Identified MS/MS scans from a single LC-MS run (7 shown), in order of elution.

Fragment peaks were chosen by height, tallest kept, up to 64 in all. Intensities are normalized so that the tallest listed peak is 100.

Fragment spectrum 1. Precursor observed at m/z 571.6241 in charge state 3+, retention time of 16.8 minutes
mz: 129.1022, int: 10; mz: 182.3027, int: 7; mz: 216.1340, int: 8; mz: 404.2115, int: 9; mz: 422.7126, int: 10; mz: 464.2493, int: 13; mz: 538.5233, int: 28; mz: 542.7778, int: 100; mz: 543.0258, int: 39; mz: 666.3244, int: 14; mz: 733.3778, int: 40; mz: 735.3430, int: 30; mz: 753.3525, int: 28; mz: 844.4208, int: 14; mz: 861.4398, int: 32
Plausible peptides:
  VTEHQASVQSK[GG]QEK [probable]
Assignments:
y(3): 404.2115
y(5): 733.3778
y(6): 861.4398
b(6): 666.3244
b(7): 753.3525
y(1)-H2O: 129.1022
y(6)-NH3: 844.4208
y(6)-NH3²⁺: 422.7126
b(7)-H2O: 735.3430

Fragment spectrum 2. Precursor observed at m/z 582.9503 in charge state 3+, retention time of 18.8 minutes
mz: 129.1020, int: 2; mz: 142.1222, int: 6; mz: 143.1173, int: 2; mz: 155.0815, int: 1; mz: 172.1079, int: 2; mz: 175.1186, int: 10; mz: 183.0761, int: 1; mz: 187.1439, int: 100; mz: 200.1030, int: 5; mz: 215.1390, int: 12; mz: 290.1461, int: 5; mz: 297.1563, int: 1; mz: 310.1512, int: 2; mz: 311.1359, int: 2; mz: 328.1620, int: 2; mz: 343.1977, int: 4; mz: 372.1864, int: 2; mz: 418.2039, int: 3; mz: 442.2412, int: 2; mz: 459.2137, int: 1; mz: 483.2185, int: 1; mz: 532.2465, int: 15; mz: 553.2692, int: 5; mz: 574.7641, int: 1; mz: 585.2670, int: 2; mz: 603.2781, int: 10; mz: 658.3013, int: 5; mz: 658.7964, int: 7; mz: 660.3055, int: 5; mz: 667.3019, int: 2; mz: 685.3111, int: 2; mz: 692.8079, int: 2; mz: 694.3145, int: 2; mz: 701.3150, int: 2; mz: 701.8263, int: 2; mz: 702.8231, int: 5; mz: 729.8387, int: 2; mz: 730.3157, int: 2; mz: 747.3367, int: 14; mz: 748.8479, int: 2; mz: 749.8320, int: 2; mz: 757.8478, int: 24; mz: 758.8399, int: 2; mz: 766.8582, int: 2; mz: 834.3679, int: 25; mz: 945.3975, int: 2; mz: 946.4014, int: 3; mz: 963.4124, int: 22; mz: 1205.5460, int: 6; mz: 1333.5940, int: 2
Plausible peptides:
  TIQAQK[GG]ESSQNQDR [secure]
Assignments:
y(1): 175.1186
y(2): 290.1461
y(3): 418.2039
y(4): 532.2465
y(5): 660.3055
y(6): 747.3367
y(7): 834.3679
y(8): 963.4124
y(9): 1205.5460
y(9)²⁺: 603.2781
y(10)²⁺: 667.3019
y(11)²⁺: 702.8231
y(12)²⁺: 766.8582
b(2): 215.1390
b(3): 343.1977
y(6)-NH3: 730.3157
y(8)-H2O: 945.3975
y(10)-H2O²⁺: 658.3013
y(10)-NH3²⁺: 658.7964
y(11)-NH3²⁺: 694.3145
y(12)-H2O²⁺: 757.8478
a(2): 187.1439
internal-QA-CO: 172.1079
internal-QA: 200.1030
internal-QAQ: 328.1620
internal-K[GG]E: 372.1864
internal-AQK[GG]: 442.2412
y(8)-H2O isotope: 946.4014

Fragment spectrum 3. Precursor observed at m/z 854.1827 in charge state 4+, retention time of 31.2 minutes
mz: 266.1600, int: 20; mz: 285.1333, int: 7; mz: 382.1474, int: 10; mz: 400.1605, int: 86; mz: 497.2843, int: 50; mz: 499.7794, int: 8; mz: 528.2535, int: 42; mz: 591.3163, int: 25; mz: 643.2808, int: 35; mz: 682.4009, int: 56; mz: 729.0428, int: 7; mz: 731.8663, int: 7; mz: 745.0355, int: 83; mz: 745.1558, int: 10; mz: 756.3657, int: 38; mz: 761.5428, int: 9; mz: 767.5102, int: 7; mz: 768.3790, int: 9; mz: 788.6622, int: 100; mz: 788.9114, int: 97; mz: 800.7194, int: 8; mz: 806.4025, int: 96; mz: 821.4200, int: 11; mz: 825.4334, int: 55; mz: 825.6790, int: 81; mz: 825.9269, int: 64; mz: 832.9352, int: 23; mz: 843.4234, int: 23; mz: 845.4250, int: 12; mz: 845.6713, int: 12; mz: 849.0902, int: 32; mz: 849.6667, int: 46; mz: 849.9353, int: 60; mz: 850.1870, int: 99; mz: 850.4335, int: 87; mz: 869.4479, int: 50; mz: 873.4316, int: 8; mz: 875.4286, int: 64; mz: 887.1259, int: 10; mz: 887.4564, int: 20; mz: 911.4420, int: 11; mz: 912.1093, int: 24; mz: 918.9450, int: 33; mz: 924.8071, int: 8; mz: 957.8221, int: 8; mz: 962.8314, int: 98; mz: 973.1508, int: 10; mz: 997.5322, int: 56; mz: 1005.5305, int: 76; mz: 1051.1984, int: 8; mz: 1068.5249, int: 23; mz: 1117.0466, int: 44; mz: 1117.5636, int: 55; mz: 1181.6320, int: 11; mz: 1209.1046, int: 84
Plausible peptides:
  DFHKDILKPSPGK[GG]SPGTRPEDEADGKPPQR [probable]
Assignments:
y(4): 497.2843
y(6): 682.4009
y(16)²⁺: 875.4286
y(17)²⁺: 918.9450
y(19)²⁺: 1068.5249
y(20)²⁺: 1117.0466
y(20)³⁺: 745.0355
y(23)³⁺: 849.0902
y(26)³⁺: 962.8314
y(27)³⁺: 1005.5305
y(28)³⁺: 1051.1984
y(28)⁴⁺: 788.6622
b(3): 400.1605
b(4): 528.2535
b(5): 643.2808
b(6): 756.3657
b(7): 869.4479
b(8): 997.5322
b(10): 1181.6320
b(10)²⁺: 591.3163
b(14)²⁺: 832.9352
b(21)²⁺: 1209.1046
b(21)³⁺: 806.4025
b(24)³⁺: 911.4420
b(26)³⁺: 973.1508
b(3)-H2O: 382.1474
p-H2O⁴⁺: 849.6667
p-NH3⁴⁺: 849.9353
internal-HK: 266.1600
internal-FH: 285.1333
y(28)⁴⁺ isotope: 788.9114
p-NH3⁴⁺ isotope: 850.1870
p-NH3⁴⁺ 2nd isotope: 850.4335

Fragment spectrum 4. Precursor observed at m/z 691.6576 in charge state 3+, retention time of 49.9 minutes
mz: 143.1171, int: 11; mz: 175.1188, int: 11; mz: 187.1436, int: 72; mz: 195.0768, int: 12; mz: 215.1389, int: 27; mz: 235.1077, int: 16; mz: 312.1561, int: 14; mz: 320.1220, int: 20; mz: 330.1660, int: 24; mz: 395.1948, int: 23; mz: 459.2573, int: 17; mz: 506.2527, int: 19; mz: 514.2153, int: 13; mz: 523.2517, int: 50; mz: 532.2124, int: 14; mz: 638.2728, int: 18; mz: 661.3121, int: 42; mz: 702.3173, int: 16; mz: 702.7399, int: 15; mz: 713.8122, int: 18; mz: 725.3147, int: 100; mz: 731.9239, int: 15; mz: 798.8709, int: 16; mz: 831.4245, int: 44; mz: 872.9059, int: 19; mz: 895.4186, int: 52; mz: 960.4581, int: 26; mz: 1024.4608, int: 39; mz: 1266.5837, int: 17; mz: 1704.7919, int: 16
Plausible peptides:
  ITDFGLC[Carbamidomethyl]K[GG]EGISDGATM[Oxidation]K [secure]
Assignments:
y(3): 395.1948
y(5): 523.2517
y(6): 638.2728
y(7): 725.3147
y(9): 895.4186
y(10): 1024.4608
y(11): 1266.5837
y(12)²⁺: 713.8122
y(14)²⁺: 798.8709
b(2): 215.1389
b(3): 330.1660
y(5)-CH4SO: 459.2573
y(7)-CH4SO: 661.3121
y(9)-CH4SO: 831.4245
y(10)-CH4SO: 960.4581
b(3)-H2O: 312.1561
a(2): 187.1436
internal-DFG: 320.1220

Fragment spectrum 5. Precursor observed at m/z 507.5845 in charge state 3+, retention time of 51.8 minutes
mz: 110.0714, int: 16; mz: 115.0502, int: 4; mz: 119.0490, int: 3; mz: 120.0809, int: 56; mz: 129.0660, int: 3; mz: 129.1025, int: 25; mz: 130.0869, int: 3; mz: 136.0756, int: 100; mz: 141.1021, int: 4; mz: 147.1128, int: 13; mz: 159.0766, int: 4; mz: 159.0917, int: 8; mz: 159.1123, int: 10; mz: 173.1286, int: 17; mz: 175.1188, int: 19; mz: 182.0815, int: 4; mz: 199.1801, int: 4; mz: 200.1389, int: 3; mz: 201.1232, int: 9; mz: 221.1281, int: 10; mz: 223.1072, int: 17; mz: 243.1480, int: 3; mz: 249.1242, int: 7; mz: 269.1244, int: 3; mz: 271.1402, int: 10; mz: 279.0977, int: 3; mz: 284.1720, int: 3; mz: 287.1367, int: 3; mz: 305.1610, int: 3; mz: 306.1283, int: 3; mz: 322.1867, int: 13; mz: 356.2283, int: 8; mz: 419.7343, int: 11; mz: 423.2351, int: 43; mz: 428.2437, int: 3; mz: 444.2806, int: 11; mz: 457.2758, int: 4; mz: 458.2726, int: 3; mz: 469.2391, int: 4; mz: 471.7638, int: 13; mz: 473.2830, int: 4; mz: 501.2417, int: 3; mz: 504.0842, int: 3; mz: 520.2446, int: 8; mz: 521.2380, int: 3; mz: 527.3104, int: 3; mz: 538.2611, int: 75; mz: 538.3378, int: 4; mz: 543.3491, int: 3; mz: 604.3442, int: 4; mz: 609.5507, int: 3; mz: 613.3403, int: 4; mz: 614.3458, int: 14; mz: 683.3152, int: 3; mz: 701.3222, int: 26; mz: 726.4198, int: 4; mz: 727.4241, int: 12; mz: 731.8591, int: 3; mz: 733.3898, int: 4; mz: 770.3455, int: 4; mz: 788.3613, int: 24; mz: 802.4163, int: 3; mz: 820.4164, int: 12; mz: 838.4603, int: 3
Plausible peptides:
  LK[GG]TFESYDTFR [secure]
Assignments:
y(1): 175.1188
y(2): 322.1867
y(3): 423.2351
y(4): 538.2611
y(5): 701.3222
y(6): 788.3613
b(2): 356.2283
b(3): 457.2758
b(4): 604.3442
b(5): 733.3898
b(6): 820.4164
y(2)-NH3: 305.1610
y(4)-NH3: 521.2380
y(5)-H2O: 683.3152
y(6)-H2O: 770.3455
internal-TF-CO: 221.1281
internal-TF: 249.1242
internal-YD: 279.0977
imm. F: 120.0809
imm. Y: 136.0756

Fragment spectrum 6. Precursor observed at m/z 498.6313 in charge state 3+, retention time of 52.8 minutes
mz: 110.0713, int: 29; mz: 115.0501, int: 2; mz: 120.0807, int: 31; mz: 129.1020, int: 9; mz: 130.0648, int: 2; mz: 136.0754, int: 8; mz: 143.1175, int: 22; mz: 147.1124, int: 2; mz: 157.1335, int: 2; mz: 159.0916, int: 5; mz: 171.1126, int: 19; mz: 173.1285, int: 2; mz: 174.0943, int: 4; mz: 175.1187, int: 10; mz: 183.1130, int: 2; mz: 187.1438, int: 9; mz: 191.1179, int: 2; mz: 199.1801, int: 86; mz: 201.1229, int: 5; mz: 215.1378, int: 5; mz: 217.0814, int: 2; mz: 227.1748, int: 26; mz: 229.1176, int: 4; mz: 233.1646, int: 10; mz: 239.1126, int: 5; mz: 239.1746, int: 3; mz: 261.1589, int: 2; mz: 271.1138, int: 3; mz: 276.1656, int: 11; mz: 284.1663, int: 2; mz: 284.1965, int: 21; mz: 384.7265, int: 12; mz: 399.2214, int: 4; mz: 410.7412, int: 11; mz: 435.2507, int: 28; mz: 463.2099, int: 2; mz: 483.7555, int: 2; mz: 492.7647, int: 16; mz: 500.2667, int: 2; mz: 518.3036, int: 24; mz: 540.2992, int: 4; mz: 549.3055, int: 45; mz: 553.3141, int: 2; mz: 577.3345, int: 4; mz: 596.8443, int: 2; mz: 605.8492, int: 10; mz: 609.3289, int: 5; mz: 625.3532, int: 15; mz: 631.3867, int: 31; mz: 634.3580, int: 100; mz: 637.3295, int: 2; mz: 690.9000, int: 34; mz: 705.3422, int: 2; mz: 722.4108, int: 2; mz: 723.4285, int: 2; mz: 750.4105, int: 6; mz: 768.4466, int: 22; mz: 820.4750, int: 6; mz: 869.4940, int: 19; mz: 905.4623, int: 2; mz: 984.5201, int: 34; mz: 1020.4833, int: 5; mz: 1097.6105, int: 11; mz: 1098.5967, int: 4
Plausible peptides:
  ILGLLDTHLK[GG]TR [secure]
Assignments:
y(1): 175.1187
y(2): 276.1656
y(3): 518.3036
y(4): 631.3867
y(5): 768.4466
y(5)²⁺: 384.7265
y(6): 869.4940
y(6)²⁺: 435.2507
y(7): 984.5201
y(7)²⁺: 492.7647
y(8): 1097.6105
y(8)²⁺: 549.3055
y(9)²⁺: 605.8492
y(10)²⁺: 634.3580
y(11)²⁺: 690.9000
b(2): 227.1748
b(3): 284.1965
y(7)-H2O²⁺: 483.7555
y(8)-H2O²⁺: 540.2992
y(9)-H2O²⁺: 596.8443
y(10)-H2O²⁺: 625.3532
a(2): 199.1801
internal-LG-CO: 143.1175
internal-LG: 171.1126
internal-LD-CO: 201.1229
internal-DT: 217.0814
internal-LD: 229.1176
internal-TH: 239.1126
internal-GLLD: 399.2214
imm. H: 110.0713

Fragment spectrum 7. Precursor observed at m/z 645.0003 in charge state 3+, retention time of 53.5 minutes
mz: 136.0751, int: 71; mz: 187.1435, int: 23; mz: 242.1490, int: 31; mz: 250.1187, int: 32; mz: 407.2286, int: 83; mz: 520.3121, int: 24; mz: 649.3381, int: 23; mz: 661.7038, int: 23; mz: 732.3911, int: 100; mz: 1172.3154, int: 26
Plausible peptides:
  IQNFK[GG]NNLDPDLPYK [probable]
Assignments:
y(3): 407.2286
y(4): 520.3121
y(6): 732.3911
b(2): 242.1490
imm. Y: 136.0751

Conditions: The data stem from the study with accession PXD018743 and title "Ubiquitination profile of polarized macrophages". The sample was obtained from Mus musculus. The protease used was trypsin. Acquisition: HCD on Q Exactive.